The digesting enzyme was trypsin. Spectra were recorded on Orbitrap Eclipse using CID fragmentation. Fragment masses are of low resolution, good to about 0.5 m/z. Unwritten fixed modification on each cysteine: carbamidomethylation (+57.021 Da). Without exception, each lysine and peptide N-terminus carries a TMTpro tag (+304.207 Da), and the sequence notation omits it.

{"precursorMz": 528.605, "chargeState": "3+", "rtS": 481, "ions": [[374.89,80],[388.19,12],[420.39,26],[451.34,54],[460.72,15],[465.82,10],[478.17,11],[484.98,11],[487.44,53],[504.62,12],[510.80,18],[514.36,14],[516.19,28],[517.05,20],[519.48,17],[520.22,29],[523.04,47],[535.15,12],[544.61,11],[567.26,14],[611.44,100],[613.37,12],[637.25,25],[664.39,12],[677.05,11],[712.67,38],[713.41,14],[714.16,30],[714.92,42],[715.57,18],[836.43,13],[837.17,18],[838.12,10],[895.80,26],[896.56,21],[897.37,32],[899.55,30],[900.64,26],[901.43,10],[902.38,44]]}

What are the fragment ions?
451.34 (y1), 611.44 (y2), 374.89 (y3^2), 460.72 (y5^2), 420.39 (b1), 535.15 (b2), 664.39 (b3), 836.43 (b5), 487.44 (b6^2), 567.26 (b7^2), 523.04 (precursor-H2O^3)

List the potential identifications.
DDEATHCK
How sure: confident